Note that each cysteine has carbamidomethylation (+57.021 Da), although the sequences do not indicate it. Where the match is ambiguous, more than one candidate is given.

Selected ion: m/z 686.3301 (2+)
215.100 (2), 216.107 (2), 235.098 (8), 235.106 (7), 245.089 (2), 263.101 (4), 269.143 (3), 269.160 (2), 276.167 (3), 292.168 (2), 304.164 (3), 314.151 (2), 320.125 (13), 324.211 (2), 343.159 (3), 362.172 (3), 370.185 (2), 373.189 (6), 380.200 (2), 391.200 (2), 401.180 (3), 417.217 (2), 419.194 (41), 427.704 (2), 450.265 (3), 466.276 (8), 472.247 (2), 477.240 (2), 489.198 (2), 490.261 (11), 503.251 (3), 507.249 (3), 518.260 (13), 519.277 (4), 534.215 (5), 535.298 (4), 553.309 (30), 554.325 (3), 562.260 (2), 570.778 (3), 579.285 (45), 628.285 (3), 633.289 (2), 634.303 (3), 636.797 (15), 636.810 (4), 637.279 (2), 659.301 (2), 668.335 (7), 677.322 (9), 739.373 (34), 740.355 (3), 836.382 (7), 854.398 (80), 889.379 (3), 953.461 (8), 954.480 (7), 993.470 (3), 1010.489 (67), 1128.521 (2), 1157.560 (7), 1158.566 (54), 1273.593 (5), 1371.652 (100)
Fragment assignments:
466.28 y3+ +YKR
553.31 y4+ +S
668.34 y5+ +D
739.37 y6+ +A
370.19 y6++
854.40 y7+ +D
427.70 y7++
953.46 y8+ +V
477.24 y8++
1010.49 y9+ +G
1157.56 y10+ +F
579.29 y10++
636.80 y11++ +D
215.10 b2+ +VD
362.17 b3+ +F
419.19 b4+ +G
518.26 b5+ +V
633.29 b6+ +D
535.30 y4-H2O+
836.38 y7-H2O+
993.47 y9-NH3+
570.78 y10-NH3++
628.29 y11-NH3++
401.18 b4-H2O+
391.20 a4+
677.32 parent-H2O++
1371.65 parent+
235.11 internal-DF-CO
263.10 internal-DF
292.17 internal-YK
304.16 internal-FGV
320.13 internal-DFG
343.16 internal-GVDA
Candidate peptides:
  VDFGVDADSYKR	99%
Theoretical neutral mass: 1370.6466 Da; Error: -0.7 ppm; Bonds covered: 9 of 11; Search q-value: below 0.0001; Protein: Acetyltransferase domain protein (CCNA_01302, A0A0H3C680); Species: Caulobacter vibrioides; Observed mass: 1370.646 Da; Order not shown by the fragments: Y10-R12

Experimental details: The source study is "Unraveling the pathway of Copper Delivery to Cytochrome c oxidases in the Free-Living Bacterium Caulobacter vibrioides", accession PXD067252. Source species: Caulobacter vibrioides NA1000. The sample: strain: NA1000; material: whole cells. Proteins were subjected to digestion with trypsin. Measured on timsTOF Pro.